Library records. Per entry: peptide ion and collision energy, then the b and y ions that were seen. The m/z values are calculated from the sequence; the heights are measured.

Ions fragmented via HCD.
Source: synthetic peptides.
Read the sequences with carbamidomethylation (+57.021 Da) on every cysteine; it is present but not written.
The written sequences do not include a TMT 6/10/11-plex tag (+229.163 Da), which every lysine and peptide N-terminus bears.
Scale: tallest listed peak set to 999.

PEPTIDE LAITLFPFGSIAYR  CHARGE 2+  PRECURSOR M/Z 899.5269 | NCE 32
175.119 <280> y1+
338.182 <40> y2+
343.254 <789> b1+
409.219 <60> y3+
414.291 <999> b2+
522.303 <20> y4+
527.375 <769> b3+
609.336 <20> y5+
628.423 <549> b4+
666.357 <50> y6+
741.507 <609> b5+
813.425 <40> y7+
888.576 <809> b6+
910.478 <769> y8+
1057.547 <500> y9+
1132.697 <30> b8+
1170.631 <280> y10+
1189.718 <20> b9+
1271.678 <639> y11+
1276.750 <50> b10+
1384.762 <300> y12+
1389.834 <30> b11+
1455.799 <470> y13+
1460.871 <40> b12+
1623.935 <60> b13+

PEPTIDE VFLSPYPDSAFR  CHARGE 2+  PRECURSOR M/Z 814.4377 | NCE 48
175.119 <619> y1+
322.187 <90> y2+
329.239 <999> b1+
393.224 <80> y3+
476.307 <659> b2+
480.257 <639> y4+
589.391 <260> b3+
595.283 <10> y5+
676.423 <230> b4+
692.336 <70> y6+
936.539 <20> b6+
952.452 <30> y8+
1039.484 <20> y9+

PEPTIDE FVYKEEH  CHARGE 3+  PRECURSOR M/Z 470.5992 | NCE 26
156.077 <300> y1+
285.119 <60> y2+
476.307 <50> b2+
498.818 <130> b4++
563.339 <470> b5++
627.860 <999> b6++
639.370 <20> b3+

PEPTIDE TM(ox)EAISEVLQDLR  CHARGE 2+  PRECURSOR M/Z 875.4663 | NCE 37
175.119 <200> y1+
288.203 <999> y2+
331.218 <140> b1+
403.230 <30> y3+
478.253 <20> b2+
531.289 <20> y4+
607.296 <40> b3+
644.373 <30> y5+
678.333 <60> b4+
743.441 <80> y6+
791.417 <50> b5+
872.484 <40> y7+
878.449 <20> b6+
959.516 <100> y8+
1007.492 <60> b7+
1072.600 <50> y9+
1106.560 <40> b8+
1143.637 <90> y10+
1219.644 <20> b9+
1272.679 <50> y11+
1462.730 <20> b11+

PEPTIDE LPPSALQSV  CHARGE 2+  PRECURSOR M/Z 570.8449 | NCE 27
118.086 <30> y1+
205.118 <190> y2+
333.177 <90> y3+
343.254 <140> b1+
440.307 <10> b2+
446.261 <10> y4+
624.392 <120> b4+
695.429 <999> b5+
798.436 <40> y8+
808.513 <559> b6+
936.572 <220> b7+

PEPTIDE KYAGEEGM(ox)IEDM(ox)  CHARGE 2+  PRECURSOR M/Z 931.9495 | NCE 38
166.053 <200> y1+
281.080 <200> y2+
410.123 <20> y3+
523.207 <10> y4+
568.821 <300> b6++
587.428 <200> b1+
597.332 <999> b7++
670.850 <360> b8++
727.392 <40> b9++
750.491 <80> b2+
791.913 <40> b10++
821.529 <80> b3+
849.426 <30> b11++
878.550 <40> b4+
1007.593 <100> b5+
1136.635 <70> b6+
1193.657 <150> b7+
1340.692 <30> b8+

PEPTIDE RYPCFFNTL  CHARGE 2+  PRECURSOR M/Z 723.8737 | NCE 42
132.102 <250> y1+
233.150 <360> y2+
386.271 <829> b1+
403.713 <999> b4++
477.247 <619> b5++
549.335 <170> b2+
550.781 <480> b6++
607.803 <739> b7++
646.387 <130> b3+
806.418 <180> b4+
953.486 <320> b5+
1100.555 <150> b6+
1214.598 <170> b7+

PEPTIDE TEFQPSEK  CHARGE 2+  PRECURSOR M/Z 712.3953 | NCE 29
331.218 <160> b1+
376.276 <310> y1+
460.260 <320> b2+
505.318 <80> y2+
592.350 <30> y3+
607.329 <250> b3+
689.403 <999> y4+
735.387 <789> b4+
817.462 <140> y5+
964.530 <290> y6+
1048.515 <180> b7+
1093.573 <170> y7+

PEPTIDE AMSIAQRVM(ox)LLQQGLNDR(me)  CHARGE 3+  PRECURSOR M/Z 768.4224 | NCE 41
189.135 <999> y1+
301.207 <260> b1+
304.162 <60> y2+
418.204 <30> y3+
432.248 <120> b2+
494.284 <150> b7++
519.280 <290> b3+
531.289 <30> y4+
543.818 <50> b8++
588.310 <150> y5+
617.336 <50> b9++
632.364 <380> b4+
673.878 <60> b10++
703.401 <350> b5+
716.369 <110> y6+
730.420 <40> b11++
831.460 <150> b6+
844.427 <150> y7+
957.511 <150> y8+
1070.595 <140> y9+